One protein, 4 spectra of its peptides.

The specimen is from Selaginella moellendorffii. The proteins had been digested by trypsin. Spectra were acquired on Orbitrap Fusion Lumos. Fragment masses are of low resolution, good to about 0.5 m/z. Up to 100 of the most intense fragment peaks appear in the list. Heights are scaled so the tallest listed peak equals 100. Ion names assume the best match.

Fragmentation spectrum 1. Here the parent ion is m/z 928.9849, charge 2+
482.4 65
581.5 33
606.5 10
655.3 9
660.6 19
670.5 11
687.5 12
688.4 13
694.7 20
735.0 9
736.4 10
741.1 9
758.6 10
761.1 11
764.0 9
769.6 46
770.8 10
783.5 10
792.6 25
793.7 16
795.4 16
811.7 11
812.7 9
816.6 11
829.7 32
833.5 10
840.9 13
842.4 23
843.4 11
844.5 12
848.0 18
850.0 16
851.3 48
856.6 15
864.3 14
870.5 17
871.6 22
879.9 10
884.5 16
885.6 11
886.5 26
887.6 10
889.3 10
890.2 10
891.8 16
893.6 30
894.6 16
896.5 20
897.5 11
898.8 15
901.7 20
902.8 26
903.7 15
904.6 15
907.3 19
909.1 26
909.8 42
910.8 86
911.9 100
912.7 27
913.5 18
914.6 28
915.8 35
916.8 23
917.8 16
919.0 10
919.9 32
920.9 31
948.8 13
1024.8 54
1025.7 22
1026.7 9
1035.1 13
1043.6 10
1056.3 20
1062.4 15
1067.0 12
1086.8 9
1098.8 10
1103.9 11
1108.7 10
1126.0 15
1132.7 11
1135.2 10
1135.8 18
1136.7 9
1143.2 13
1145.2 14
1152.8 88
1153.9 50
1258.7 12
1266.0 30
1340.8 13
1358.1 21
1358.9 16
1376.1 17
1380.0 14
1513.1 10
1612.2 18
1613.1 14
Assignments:
m/z 482.4: y4
m/z 581.5: y5 +V
m/z 694.7: y6 +L
m/z 909.8: y8 +NT
m/z 1024.8: y9 +D
m/z 1152.8: y10 +Q
m/z 1266.0: y11 +I
m/z 1380.0: y12 +N
m/z 769.6: y14++ +GT
m/z 851.3: y15++ +Y
m/z 833.5: b8
m/z 1376.1: b13
m/z 1612.2: b15 +HV
m/z 687.5: b7-H2O
m/z 688.4: b7-NH3
m/z 816.6: b8-NH3
m/z 1258.7: b12-H2O
m/z 919.9: precursor-H2O++
m/z 1025.7: y9 13C
m/z 1153.9: y10 13C
m/z 1613.1: b15 13C
Top hit: VGYGTNIQDNTLVHVAR, probability 0.99

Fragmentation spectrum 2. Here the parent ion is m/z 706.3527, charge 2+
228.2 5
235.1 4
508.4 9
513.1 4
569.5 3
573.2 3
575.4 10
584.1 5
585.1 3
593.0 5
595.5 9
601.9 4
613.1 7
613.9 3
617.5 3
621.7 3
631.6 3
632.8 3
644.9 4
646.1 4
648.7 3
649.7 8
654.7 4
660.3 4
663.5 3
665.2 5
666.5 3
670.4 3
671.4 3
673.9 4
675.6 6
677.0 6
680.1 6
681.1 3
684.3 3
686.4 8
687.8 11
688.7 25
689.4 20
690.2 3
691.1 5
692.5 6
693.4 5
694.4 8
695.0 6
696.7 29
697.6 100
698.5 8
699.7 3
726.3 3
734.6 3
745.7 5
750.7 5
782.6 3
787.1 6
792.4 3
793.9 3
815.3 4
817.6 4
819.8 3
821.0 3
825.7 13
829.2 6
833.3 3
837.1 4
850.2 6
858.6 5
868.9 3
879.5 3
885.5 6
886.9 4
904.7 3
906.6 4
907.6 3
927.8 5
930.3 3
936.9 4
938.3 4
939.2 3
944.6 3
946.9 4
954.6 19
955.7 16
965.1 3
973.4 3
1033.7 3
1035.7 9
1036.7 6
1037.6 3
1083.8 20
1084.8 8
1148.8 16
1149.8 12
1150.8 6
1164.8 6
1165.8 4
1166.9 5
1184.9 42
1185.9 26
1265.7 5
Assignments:
m/z 508.4: y4
m/z 595.5: y5 +S
m/z 696.7: y6 +T
m/z 825.7: y7 +E
m/z 954.6: y8 +E
m/z 1083.8: y9 +E
m/z 1184.9: y10 +T
m/z 817.6: b7
m/z 904.7: b8 +S
m/z 1164.8: b10 +FI
m/z 1166.9: y10-H2O
m/z 569.5: b5-H2O
m/z 1033.7: b9-H2O
m/z 697.6: precursor-H2O++
m/z 1084.8: y9 13C
m/z 1165.8: b10 13C
m/z 1185.9: y10 13C
Top hit: NLTEEETSFITK, probability 0.99

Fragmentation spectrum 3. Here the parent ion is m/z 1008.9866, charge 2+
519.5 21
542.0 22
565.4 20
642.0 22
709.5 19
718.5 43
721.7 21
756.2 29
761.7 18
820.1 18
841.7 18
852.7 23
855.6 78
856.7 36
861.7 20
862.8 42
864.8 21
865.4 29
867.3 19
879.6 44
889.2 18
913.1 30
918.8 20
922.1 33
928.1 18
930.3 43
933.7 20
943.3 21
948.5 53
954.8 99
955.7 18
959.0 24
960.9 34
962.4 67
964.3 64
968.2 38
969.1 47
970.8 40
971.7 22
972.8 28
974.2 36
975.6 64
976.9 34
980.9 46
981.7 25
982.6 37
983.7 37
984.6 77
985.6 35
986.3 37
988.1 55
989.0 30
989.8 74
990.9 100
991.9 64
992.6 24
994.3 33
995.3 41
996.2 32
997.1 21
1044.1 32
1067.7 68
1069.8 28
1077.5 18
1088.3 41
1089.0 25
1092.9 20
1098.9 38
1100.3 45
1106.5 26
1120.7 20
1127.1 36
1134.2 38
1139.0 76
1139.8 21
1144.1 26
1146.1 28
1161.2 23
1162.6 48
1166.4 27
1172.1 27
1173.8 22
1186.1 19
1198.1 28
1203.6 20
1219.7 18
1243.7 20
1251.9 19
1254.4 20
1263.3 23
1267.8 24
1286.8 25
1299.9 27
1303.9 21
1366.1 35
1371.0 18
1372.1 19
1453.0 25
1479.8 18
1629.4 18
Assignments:
m/z 519.5: y4
m/z 718.5: y6 +AQ
m/z 855.6: y7 +H
m/z 1067.7: y9 +IV
m/z 1251.9: y11 +LA
m/z 1453.0: y13 +SN
m/z 930.3: y16++ +ENY
m/z 565.4: b5
m/z 879.6: b8 +SNL
m/z 1299.9: b12
m/z 1120.7: y10-H2O
m/z 856.7: y7 13C
Top hit: SAENYSNLAIVHAQENEK, probability 0.99

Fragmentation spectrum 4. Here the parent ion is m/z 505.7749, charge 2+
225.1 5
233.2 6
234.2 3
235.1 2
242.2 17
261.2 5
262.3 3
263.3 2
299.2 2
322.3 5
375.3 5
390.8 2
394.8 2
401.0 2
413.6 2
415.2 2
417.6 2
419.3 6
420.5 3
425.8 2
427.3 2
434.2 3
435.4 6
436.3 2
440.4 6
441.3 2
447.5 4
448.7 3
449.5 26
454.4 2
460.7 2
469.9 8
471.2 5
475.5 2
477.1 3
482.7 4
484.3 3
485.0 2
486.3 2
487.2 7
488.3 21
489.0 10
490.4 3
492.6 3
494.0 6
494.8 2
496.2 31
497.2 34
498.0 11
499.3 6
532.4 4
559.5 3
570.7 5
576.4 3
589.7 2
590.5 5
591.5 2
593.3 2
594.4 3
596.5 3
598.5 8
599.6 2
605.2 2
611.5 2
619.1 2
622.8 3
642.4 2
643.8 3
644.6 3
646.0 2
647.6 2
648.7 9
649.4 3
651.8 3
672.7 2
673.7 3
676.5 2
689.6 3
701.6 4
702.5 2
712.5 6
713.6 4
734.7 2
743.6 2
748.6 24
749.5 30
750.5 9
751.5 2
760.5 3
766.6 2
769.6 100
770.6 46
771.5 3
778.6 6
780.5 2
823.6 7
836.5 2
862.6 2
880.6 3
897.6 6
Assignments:
m/z 322.3: y2 +FR
m/z 435.4: y3 +I
m/z 598.5: y4 +Y
m/z 712.5: y5 +N
m/z 769.6: y6 +G
m/z 897.6: y7 +Q
m/z 449.5: y7++
m/z 242.2: b2 +IQ
m/z 576.4: b5 +GNY
m/z 689.6: b6 +I
m/z 880.6: y7-NH3
m/z 497.2: precursor-H2O++
m/z 436.3: y3 13C
m/z 599.6: y4 13C
m/z 770.6: y6 13C
Top hit: IQGNYIFR, probability 0.99

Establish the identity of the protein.
Gamma carbonic anhydrase (SELMODRAFT_145865, D8RCC3).

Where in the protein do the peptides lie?
IQGNYIFR (27-34), VGYGTNIQDNTLVHVAR (92-108), NLTEEETSFITK (189-200), SAENYSNLAIVHAQENEK (201-218).

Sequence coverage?
That is 55 of 266 residues, so 21%.